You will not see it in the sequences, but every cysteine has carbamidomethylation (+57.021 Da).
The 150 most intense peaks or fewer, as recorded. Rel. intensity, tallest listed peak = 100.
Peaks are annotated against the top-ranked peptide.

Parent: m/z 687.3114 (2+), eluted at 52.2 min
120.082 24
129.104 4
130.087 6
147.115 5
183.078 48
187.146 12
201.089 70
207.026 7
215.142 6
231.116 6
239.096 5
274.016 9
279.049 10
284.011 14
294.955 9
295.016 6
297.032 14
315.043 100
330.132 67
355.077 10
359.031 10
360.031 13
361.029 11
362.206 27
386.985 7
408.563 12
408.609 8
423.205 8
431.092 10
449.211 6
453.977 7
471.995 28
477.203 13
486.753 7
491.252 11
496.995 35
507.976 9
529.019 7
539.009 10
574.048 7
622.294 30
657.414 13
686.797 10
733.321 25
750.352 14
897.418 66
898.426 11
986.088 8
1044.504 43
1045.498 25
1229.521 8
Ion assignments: y1 147.115, y3 362.206, y4 491.252, y5 622.294, y6 750.352, y7 897.418, y7++ 449.211, y8 1044.504, b2 201.089, b3 330.132, b4 477.203, y1-H2O 129.104, y1-NH3 130.087, y6-NH3 733.321, b2-H2O 183.078, internal-FFQ 423.205, imm F 120.082, y7 isotope 898.426
What it could be: {"(+42.01)-SAEFFQMESQK": "99%"}
Modifications: acetylation on the N-terminus | Error: +8.2 ppm | Cleavages seen: 8 of 10 | Source protein: Cullin-3 (CUL3, Q13618) | Residues: 213-223 | Species: Homo sapiens | Order taken from the database: S1-A2, S9-Q10

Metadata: Source species: Homo sapiens. Precursors were fragmented using HCD.